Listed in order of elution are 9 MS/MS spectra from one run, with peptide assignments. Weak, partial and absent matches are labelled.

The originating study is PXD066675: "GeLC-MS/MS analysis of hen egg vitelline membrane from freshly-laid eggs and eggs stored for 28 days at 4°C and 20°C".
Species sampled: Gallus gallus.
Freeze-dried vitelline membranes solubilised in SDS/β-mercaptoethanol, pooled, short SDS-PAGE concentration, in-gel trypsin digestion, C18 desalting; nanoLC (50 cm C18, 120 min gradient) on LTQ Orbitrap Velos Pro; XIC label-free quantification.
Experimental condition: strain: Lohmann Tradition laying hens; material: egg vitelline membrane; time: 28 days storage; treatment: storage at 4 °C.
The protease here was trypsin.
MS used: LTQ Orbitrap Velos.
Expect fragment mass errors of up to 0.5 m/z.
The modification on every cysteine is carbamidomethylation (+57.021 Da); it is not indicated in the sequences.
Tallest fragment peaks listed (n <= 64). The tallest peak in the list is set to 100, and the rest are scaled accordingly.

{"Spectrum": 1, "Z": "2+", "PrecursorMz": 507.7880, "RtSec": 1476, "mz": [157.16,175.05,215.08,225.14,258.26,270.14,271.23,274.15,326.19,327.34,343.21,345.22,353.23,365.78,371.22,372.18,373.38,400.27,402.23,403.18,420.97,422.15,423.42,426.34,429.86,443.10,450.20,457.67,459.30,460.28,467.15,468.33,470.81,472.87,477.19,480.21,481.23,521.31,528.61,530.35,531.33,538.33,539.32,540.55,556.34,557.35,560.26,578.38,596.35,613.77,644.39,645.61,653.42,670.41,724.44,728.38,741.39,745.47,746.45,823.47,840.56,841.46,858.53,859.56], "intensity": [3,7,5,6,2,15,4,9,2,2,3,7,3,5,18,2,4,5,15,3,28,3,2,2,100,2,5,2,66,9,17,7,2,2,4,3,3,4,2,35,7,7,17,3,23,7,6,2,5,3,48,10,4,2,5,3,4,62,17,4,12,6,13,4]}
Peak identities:
- 274.15: y2 +VR
- 345.22: y3 +A
- 402.23: y4 +G
- 459.30: y5 +G
- 530.35: y6 +A
- 644.39: y7 +N
- 745.47: y8 +T
- 858.53: y9 +I
- 429.86: y9++
- 270.14: b3 +GVI
- 371.22: b4 +T
- 556.34: b6 +NA
- 670.41: b8 +GG
- 741.39: b9 +A
- 840.56: b10 +V
- 728.38: y8-NH3
- 420.97: y9-H2O++
- 353.23: b4-H2O
- 538.33: b6-H2O
- 539.32: b6-NH3
- 596.35: b7-NH3
- 653.42: b8-NH3
- 724.44: b9-NH3
- 823.47: b10-NH3
- 343.21: a4
- 372.18: b4 isotope
- 403.18: y4 isotope
- 460.28: y5 isotope
- 531.33: y6 isotope
- 557.35: b6 isotope
- 746.45: y8 isotope
- 859.56: y9 isotope
What it could be:
  GVITNAGGAVR - very high, 99%
Bond coverage: 9 of 10
Protein's organism: Gallus gallus
Order taken from the database: G1-V2

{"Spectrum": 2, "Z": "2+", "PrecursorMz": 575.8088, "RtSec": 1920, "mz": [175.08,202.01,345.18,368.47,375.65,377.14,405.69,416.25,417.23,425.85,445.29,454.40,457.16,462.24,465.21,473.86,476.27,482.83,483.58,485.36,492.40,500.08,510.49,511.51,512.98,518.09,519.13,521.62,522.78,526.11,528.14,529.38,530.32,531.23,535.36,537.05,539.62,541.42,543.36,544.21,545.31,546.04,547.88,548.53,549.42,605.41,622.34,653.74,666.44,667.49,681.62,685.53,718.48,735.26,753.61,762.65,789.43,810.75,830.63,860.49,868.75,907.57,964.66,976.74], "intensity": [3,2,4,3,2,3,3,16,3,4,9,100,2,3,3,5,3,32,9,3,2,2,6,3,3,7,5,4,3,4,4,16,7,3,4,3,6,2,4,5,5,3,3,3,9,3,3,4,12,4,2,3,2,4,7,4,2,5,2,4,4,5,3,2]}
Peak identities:
- 175.08: y1 +R
- 345.18: y3 +AV
- 416.25: y4 +A
- 529.38: y5 +L
- 666.44: y6 +H
- 907.57: y9 +PGS
- 454.40: y9++
- 482.83: y10++ +G
- 485.36: b5
- 622.34: b6 +H
- 445.29: y9-H2O++
- 417.23: y4 isotope
- 530.32: y5 isotope
- 667.49: y6 isotope
What it could be:
  WGPGSHLAAVR - very high, 99%
Bond coverage: 7 of 10
Order taken from the database: P3-S5, A9-V10

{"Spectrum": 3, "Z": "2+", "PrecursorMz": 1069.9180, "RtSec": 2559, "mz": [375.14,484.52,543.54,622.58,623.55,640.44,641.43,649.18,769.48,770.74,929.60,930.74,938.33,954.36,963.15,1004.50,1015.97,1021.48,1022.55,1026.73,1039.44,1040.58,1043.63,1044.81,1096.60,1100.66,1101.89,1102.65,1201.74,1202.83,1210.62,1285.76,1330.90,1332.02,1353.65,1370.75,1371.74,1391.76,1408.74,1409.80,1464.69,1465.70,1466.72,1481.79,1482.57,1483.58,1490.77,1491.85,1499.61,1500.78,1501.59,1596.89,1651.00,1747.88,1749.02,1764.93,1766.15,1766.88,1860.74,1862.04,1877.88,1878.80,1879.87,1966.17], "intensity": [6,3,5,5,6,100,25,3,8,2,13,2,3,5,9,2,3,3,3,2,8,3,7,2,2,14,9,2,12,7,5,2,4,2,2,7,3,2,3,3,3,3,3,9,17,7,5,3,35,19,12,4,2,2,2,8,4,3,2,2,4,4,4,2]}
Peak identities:
- 543.54: y5
- 640.44: y6 +P
- 769.48: y7 +E
- 929.60: y8 +C
- 1043.63: y9 +N
- 1100.66: y10 +G
- 1201.74: y11 +T
- 1330.90: y12 +E
- 1490.77: y13 +C
- 963.15: y16++ +CNC
- 649.18: b5
- 938.33: b7 +CE
- 1039.44: b8 +T
- 1096.60: b9 +G
- 1210.62: b10 +N
- 1370.75: b11 +C
- 1499.61: b12 +E
- 1596.89: b13 +P
- 1877.88: b16 +PAL
- 622.58: y6-H2O
- 623.55: y6-NH3
- 1021.48: b8-H2O
- 1022.55: b8-NH3
- 1353.65: b11-NH3
- 1481.79: b12-H2O
- 1482.57: b12-NH3
- 1860.74: b16-NH3
- 641.43: y6 isotope
- 930.74: y8 isotope
- 1040.58: b8 isotope
- 1044.81: y9 isotope
- 1202.83: y11 isotope
- 1332.02: y12 isotope
- 1371.74: b11 isotope
- 1483.58: b12-NH3 isotope
- 1491.85: y13 isotope
- 1500.78: b12 isotope
- 1878.80: b16 isotope
What it could be:
  DVCNCCETGNCEPPALSR - very high, 99%
Bond coverage: 11 of 17
Protein's organism: Gallus gallus
Order taken from the database: D1-V2, C3-C5, P14-L16, S17-R18

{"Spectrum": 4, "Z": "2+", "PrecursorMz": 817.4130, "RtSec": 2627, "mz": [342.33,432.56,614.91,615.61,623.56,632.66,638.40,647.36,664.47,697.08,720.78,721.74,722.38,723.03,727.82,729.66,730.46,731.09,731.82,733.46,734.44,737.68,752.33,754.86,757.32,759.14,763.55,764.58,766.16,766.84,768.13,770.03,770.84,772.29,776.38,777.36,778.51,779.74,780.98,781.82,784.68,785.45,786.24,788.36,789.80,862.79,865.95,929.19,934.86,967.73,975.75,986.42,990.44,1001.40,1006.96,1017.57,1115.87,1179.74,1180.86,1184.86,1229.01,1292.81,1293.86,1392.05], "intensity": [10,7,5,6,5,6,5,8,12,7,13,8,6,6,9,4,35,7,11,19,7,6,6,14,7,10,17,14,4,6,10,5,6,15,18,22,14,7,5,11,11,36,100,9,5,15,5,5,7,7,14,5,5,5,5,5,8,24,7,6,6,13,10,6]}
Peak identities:
- 432.56: y3 +KER
- 632.66: y5 +AE
- 733.46: y6 +T
- 862.79: y7 +E
- 975.75: y8 +L
- 1179.74: y10 +GM[+15.9949]
- 1292.81: y11 +L
- 1392.05: y12 +V
- 342.33: b3 +NQV
- 772.29: b7
- 730.46: b13++
- 1184.86: b11-H2O
- 734.44: y6 isotope
- 1180.86: y10 isotope
- 1293.86: y11 isotope
What it could be:
  NQVLGM[+15.9949]LETAEKER - very high, 99%
Bond coverage: 9 of 13
Protein's organism: Gallus gallus
Order taken from the database: N1-Q2, G5-M6, A10-E11, K12-E13

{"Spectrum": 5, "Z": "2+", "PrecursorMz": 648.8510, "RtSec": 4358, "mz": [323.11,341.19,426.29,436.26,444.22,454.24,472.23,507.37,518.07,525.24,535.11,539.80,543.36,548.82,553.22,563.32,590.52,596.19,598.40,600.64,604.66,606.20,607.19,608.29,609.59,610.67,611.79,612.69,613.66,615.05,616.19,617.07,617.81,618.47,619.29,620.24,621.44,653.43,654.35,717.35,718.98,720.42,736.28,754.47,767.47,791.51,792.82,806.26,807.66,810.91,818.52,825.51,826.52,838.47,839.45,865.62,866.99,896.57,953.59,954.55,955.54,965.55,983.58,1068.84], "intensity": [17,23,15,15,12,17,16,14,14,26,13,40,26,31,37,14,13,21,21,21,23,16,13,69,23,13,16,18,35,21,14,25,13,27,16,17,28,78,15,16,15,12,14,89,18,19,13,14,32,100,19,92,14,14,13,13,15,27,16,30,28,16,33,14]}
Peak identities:
- 653.43: y5
- 754.47: y6 +T
- 825.51: y7 +A
- 896.57: y8 +A
- 983.58: y9 +S
- 548.82: y10++ +L
- 472.23: b5
- 543.36: b6 +A
- 965.55: y9-H2O
- 654.35: y5 isotope
- 826.52: y7 isotope
What it could be:
  VTLSAATPAYFR - very high, 99%
Bond coverage: 6 of 11
Protein's organism: Gallus gallus
Order taken from the database: V1-T2, P8-R12

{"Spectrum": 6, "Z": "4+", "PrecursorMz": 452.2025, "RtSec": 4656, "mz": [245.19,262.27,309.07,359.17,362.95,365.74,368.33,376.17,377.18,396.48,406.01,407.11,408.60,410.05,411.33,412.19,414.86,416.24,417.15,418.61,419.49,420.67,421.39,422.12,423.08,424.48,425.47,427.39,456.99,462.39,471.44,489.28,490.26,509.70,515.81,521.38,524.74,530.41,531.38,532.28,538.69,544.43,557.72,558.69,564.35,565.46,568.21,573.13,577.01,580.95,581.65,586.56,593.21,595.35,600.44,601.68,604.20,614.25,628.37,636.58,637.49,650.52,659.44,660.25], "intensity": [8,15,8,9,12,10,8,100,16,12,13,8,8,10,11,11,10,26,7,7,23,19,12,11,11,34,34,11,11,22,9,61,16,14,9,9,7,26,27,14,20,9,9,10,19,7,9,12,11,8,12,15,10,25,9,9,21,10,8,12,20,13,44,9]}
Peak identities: -
What it could be: no peptide assigned

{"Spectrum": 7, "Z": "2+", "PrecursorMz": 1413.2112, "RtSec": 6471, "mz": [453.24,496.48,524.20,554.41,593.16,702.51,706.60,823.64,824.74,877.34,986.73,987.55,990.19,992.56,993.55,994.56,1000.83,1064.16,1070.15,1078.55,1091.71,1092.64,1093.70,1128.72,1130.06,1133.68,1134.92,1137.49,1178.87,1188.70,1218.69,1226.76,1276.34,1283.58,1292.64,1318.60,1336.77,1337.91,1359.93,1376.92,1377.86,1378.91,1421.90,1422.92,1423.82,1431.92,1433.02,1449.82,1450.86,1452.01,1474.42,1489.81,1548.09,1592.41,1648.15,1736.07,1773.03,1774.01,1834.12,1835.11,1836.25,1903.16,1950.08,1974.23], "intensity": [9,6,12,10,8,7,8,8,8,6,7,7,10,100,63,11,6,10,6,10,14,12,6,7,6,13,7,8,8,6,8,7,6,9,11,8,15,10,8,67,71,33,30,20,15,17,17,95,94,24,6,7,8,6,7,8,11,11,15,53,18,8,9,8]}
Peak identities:
- 554.41: y4
- 1376.92: y12
- 1489.81: y13 +L
- 1648.15: y15 +GT
- 824.74: y15++
- 1834.12: y17 +VS
- 992.56: b8
- 1091.71: b9 +V
- 1336.77: b12 +SGT
- 1449.82: b13 +L
- 1773.03: b16 +PPE
- 1359.93: y12-NH3
- 1218.69: b11-NH3
- 1431.92: b13-H2O
- 702.51: a6
- 1421.90: a13
- 993.55: b8 isotope
- 1092.64: b9 isotope
- 1337.91: b12 isotope
- 1377.86: y12 isotope
- 1450.86: b13 isotope
- 1774.01: b16 isotope
What it could be:
  SRVQCVFDVSGTLPPEEASLVYFPK - high, 90%
Bond coverage: 7 of 24
Protein's organism: Gallus gallus
Order taken from the database: S1-D8, G11-T12, P14-E16, E17-V21, Y22-K25

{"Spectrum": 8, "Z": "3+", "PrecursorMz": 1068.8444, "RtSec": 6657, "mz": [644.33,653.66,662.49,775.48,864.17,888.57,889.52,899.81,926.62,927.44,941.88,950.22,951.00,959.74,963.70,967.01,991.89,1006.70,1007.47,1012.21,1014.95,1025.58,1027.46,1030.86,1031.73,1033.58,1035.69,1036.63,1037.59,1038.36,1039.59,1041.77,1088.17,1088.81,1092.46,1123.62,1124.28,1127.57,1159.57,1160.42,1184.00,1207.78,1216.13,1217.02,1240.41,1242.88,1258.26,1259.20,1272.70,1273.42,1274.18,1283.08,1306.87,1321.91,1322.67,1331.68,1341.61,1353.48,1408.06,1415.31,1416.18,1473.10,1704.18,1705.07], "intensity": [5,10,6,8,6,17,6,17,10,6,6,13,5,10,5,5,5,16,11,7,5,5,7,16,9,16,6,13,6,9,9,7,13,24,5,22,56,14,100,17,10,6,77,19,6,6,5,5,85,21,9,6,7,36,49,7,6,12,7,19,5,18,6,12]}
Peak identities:
- 864.17: y15++
- 899.81: y16++ +A
- 950.22: y17++ +T
- 1006.70: y18++ +I
- 1088.17: y19++ +Y
- 1123.62: y20++ +A
- 1321.91: y24++
- 662.49: b7
- 959.74: b10 +LLA
- 1306.87: b13 +AYI
- 1258.26: b24++
- 1322.67: b25++ +E
- 644.33: b7-H2O
- 775.48: b8 or b16++
- 888.57: y8 or b9
- 1030.86: b11 or y28+++
What it could be:
  GGM[+15.9949]DGEVLLAAYITAAYM[+15.9949]ERGDTPESTVVR - high, 90%
Bond coverage: 10 of 29
Protein's organism: Gallus gallus
Order taken from the database: G1-E6, L8-A10, A16-P24, S26-R30

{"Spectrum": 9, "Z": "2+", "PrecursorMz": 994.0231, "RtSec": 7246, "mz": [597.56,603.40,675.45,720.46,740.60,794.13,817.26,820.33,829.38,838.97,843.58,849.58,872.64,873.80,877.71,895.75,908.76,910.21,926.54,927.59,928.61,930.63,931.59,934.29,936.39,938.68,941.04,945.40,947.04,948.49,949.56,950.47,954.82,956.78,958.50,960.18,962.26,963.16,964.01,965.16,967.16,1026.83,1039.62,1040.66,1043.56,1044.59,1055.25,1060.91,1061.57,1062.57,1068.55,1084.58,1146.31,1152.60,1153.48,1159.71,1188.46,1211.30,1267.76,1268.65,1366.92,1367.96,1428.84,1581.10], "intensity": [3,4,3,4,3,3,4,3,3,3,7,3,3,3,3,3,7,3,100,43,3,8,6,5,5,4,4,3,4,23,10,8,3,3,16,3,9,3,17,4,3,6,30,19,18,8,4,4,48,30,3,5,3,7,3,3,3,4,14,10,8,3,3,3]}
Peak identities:
- 829.38: y7
- 926.54: y8 +P
- 1039.62: y9 +L
- 1152.60: y10 +L
- 1267.76: y11 +D
- 1366.92: y12 +V
- 720.46: b7
- 948.49: b9 +DL
- 1061.57: b10 +L
- 603.40: b6-H2O
- 930.63: b9-H2O
- 1043.56: b10-H2O
- 927.59: y8 isotope
- 931.59: b9-H2O isotope
- 949.56: b9 isotope
- 1040.66: y9 isotope
- 1044.59: b10-H2O isotope
- 1062.57: b10 isotope
- 1153.48: y10 isotope
- 1268.65: y11 isotope
- 1367.96: y12 isotope
What it could be:
  SSFAEVVDLLPGTTYLFK - high, 90%
Bond coverage: 6 of 17
Protein's organism: Gallus gallus
Order taken from the database: S1-V6, G12-K18